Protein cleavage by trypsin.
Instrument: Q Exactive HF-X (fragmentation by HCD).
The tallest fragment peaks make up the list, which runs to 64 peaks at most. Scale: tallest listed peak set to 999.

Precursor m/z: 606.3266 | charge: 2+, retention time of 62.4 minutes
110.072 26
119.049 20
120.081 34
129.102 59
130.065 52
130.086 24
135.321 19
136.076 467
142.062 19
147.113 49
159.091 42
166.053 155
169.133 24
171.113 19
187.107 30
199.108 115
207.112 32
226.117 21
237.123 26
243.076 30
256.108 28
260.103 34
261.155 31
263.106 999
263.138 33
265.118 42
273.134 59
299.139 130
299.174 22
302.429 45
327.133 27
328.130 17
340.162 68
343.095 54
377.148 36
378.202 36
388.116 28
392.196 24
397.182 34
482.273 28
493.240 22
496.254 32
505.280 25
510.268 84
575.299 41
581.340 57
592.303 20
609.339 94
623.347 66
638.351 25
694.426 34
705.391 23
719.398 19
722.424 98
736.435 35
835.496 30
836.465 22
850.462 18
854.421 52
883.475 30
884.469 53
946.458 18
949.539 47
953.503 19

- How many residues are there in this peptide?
  Number of residues: 11.

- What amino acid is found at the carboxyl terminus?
  Methionine, symbol M.

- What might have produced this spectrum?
  VPNQGIIINPM(ox)
Estimated probability: 98%

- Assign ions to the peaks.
  166.053 [y1], 263.106 [y2], 377.148 [y3], 496.254 [b5], 609.339 [b6], 722.424 [b7], 835.496 [b8], 949.539 [b9], 199.108 [y2-CH4SO], 884.469 [y8-NH3], 592.303 [b6-NH3], 705.391 [b7-NH3], 169.133 [a2], 581.340 [a6], 694.426 [a7], 171.113 [internal-GI], 299.174 [internal-QGI], 340.162 [internal-PNQ], 397.182 [internal-PNQG], 510.268 [internal-PNQGI], 623.347 [internal-PNQGII]

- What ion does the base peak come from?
  The m/z 263.106 peak is y2, meaning the last 2 residues (PM), charge 1+.

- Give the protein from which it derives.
  Proteoglycan 4 (PRG4, Q92954), residues 1128 to 1138.

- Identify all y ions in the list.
  y1, y2 and y3.

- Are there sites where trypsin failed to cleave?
  There are none.